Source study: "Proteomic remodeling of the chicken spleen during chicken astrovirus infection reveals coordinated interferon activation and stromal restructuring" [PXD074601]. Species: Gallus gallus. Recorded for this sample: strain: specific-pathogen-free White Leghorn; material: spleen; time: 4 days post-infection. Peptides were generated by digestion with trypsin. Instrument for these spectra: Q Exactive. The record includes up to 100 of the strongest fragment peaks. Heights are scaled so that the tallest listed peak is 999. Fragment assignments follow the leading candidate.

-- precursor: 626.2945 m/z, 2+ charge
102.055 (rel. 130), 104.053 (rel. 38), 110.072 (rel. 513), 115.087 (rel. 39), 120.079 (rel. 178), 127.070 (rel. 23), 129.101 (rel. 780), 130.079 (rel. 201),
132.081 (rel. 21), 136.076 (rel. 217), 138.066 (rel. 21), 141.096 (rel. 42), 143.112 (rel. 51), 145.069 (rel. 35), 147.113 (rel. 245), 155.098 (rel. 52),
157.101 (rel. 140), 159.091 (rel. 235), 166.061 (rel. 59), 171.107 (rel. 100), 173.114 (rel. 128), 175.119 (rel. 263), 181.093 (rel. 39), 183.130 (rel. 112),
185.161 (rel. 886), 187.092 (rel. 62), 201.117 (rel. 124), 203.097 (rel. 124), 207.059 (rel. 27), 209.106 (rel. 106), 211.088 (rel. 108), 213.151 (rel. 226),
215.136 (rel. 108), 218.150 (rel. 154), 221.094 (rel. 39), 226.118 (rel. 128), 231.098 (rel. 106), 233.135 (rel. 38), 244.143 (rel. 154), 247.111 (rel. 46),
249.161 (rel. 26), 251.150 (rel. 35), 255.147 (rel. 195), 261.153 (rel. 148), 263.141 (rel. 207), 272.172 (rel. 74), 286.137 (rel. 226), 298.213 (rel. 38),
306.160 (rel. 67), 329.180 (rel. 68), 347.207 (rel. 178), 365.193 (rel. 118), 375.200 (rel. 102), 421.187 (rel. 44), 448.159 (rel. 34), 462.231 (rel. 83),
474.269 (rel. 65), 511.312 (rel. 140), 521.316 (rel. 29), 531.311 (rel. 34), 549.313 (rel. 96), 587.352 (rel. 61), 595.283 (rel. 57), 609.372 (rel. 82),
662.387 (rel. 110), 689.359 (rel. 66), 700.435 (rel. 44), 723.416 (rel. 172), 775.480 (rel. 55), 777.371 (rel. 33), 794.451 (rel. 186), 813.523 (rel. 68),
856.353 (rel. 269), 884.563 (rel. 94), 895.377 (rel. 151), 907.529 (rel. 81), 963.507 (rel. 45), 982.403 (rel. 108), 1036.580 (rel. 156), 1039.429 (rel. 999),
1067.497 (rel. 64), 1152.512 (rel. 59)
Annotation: y10 (1039.43), y1 (175.12), y3 (347.21), y8 (895.38), y9 (982.40), y4 (462.23), y6 (689.36), y11 (1152.51)
Suggested sequence: VIGSGC(mmts)NLDTAR
ID confidence: 0.99
Mods: methylthio (MMTS) blocking on C6; Cleavages seen: 8 of 11; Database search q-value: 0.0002; Neutral mass: 1250.574 Da; Order not fixed by the main ion series: G5-C6, N7-L8, T10-A11
Likely also present: NLHALILVNNK, 2+, precursor 624.87. Ions: y1 (147.11), b3 (365.19), y3 (375.20), y4 (474.27), b5 (549.31), y5 (587.35), y6 (700.44), b7 (775.48), y7 (813.52), y8 (884.56)